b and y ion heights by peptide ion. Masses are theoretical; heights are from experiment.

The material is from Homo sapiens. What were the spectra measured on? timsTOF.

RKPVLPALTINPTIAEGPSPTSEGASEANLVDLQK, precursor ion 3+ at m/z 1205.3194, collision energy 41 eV
388.255  1000 y3 / 757.974  835 b14^2 / 1203.757  814 b11 / 829.478  629 y7 / 1157.574  629 y23^2
503.282  454 y4 / 900.515  443 y8

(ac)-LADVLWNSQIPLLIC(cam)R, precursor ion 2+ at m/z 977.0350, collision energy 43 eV
342.166  1000 b3 / 441.234  846 b4 / 554.318  779 b5 / 1069.531  676 b9 / 740.398  647 b6
771.455  574 y6 / 854.441  551 b7 / 448.234  522 y3 / 561.318  419 y4 / 1012.597  382 y8
884.539  353 y7 / 1099.629  316 y9 / 941.473  294 b8 / 1182.615  287 b10 / 1213.672  272 y10
1399.751  257 y11 / 335.150  206 y2 / 674.402  206 y5

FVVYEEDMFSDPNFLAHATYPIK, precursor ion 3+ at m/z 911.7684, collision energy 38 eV
346.213  1000 b3 / 247.144  716 b2 / 1244.080  654 y21^2 / 509.276  612 b4 / 787.404  610 y14^2
1048.493  577 y18^2 / 686.375  534 y12^2 / 1113.015  462 y19^2 / 638.318  388 b5 / 1194.546  363 y20^2
829.457  338 y7 / 357.250  318 y3 / 520.313  305 y4 / 860.938  297 y15^2 / 450.751  281 y8^2
637.848  264 y11^2 / 767.361  264 b6 / 743.888  243 y13^2 / 507.293  237 y9^2 / 882.388  235 b7
580.827  223 y10^2 / 1294.096  202 b22^2 / 621.361  192 y5 / 926.459  190 y16^2 / 260.197  186 y2
415.232  179 y7^2 / 1293.615  179 y22^2 / 900.494  167 y8 / 692.398  155 y6 / 1371.742  153 y12
983.972  140 y17^2 / 1362.556  138 b11 / 1160.497  134 b9 / 1247.529  134 b10 / 1274.689  122 y11
1189.028  115 b20^2 / 1486.769  115 y13 / 1160.646  89 y10 / 1013.578  85 y9 / 1021.454  82 b17^2
1107.496  78 b19^2 / 1013.428  76 b8 / 1573.801  56 y14

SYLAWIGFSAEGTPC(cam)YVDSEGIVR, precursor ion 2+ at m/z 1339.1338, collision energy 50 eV
621.303  1000 b5 / 775.394  870 y7 / 660.367  805 y6 / 791.409  766 b7 / 1294.610  753 y11
1395.657  675 y12 / 364.187  662 b3 / 1452.679  559 y13 / 874.463  506 y8 / 1383.658  506 b13
734.387  416 b6 / 1225.589  377 b11

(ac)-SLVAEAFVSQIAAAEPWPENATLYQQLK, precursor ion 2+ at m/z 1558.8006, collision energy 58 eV
679.377  1000 y5 / 760.388  863 b7 / 946.488  774 b9 / 859.456  735 b8 / 1304.684  716 y11
613.319  569 b6 / 1187.631  569 b11 / 516.314  510 y4 / 1078.589  412 y9 / 792.461  402 y6
1587.817  353 y13 / 1400.742  304 b14

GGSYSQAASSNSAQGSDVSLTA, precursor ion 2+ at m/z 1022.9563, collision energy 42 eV
391.219  1000 y4 / 877.426  920 y9 / 749.368  909 y8 / 809.342  864 b9 / 896.374  830 b10
605.314  739 y6 / 580.236  432 b6 / 722.310  432 b8 / 651.273  420 b7 / 365.146  307 b4